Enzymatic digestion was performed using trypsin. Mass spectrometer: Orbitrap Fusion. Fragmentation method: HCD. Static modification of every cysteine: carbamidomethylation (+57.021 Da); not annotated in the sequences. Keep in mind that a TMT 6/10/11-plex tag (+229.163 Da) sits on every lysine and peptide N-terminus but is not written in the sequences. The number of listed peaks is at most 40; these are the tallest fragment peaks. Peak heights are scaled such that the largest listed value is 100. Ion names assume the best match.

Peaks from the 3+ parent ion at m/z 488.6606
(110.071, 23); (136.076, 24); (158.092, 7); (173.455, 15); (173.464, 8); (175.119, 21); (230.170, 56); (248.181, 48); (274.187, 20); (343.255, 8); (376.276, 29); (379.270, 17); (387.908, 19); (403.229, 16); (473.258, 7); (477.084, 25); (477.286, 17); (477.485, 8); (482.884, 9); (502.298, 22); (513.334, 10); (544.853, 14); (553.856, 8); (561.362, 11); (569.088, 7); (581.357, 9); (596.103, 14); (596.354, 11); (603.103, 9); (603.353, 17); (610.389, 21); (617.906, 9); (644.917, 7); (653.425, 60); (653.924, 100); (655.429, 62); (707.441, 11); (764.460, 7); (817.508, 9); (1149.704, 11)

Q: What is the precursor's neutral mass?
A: Mass (neutral) 1462.960 Da, computed as (m/z − 1.00728) × 3.

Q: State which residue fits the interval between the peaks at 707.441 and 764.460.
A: Between the peaks lies a gap of 57.019, matching glycine (G), for which the residue mass is 57.021.

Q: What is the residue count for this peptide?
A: Length: 7 residues.

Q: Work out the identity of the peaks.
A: 376.276 y1 +K, 513.334 y2 +H, 610.389 y3 +P, 707.441 y4 +P, 764.460 y5 +G, 561.362 y6++ +K, 343.255 b1 +L, 379.270 b3++ +KG, 544.853 b6++ +PPH, 110.071 imm. H, 230.170 whole tag

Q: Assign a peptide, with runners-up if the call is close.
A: LKGPPHK
Confidence: 99%
Could also be: none found

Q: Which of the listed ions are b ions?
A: b1, b3 and b6.

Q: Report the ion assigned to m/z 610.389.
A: For m/z 610.389, the assignment is y3: the last 3 residues (PHK), charge 1+.